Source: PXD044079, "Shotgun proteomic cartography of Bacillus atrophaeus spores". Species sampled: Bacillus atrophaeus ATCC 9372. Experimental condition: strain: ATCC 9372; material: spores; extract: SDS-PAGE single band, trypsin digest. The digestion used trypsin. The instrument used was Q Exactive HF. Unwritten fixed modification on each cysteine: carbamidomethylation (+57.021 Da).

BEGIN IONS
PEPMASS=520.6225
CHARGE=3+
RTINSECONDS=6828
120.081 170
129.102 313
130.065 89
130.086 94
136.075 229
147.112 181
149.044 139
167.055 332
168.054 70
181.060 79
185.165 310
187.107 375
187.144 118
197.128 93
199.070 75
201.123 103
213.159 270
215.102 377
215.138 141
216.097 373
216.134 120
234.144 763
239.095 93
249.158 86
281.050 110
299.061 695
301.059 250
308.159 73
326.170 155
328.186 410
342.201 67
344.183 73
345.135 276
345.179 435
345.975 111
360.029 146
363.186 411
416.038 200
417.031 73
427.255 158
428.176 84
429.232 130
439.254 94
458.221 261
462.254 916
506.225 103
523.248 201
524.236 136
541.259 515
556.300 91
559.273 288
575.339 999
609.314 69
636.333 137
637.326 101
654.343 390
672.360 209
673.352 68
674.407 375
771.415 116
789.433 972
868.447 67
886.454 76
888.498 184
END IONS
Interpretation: SQELTLVDVLVESK (prob. 99%)
Elemental formula: C68H118N16O25
Calculated mass: 1558.8454 Da
Explained intensity: 73%
Bond coverage: 12 of 13
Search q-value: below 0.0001
Source protein: Tyrosine--tRNA ligase (tyrS, A0ABM5LZV2)
Protein positions: 352-365
Species: Bacillus atrophaeus
Precursor neutral mass: 1558.846 Da
Order taken from the database: S1-Q2
Matched peaks:
575.34 → y5
789.43 → y7
462.25 → y4
234.14 → y2
541.26 → b5-H2O
345.18 → y3-H2O
363.19 → y3
328.19 → internal LVD
654.34 → b6-H2O
215.10 → internal VD
674.41 → y6
187.11 → internal VD-CO
216.10 → b2
129.10 → y1-H2O
185.17 → internal LV-CO
559.27 → b5
345.14 → b3
213.16 → internal LV
458.22 → b4
672.36 → b6
888.50 → y8
147.11 → y1
427.26 → internal LVDV
326.17 → internal ELT-H2O
215.14 → internal LT
429.23 → internal TLVD
216.13 → y2-H2O
187.14 → internal LT-CO
771.42 → b7
130.09 → y1-NH3
197.13 → internal LT-H2O
886.45 → b8
199.07 → b2-NH3
344.18 → internal ELT
342.20 → internal LVE
868.45 → b8-H2O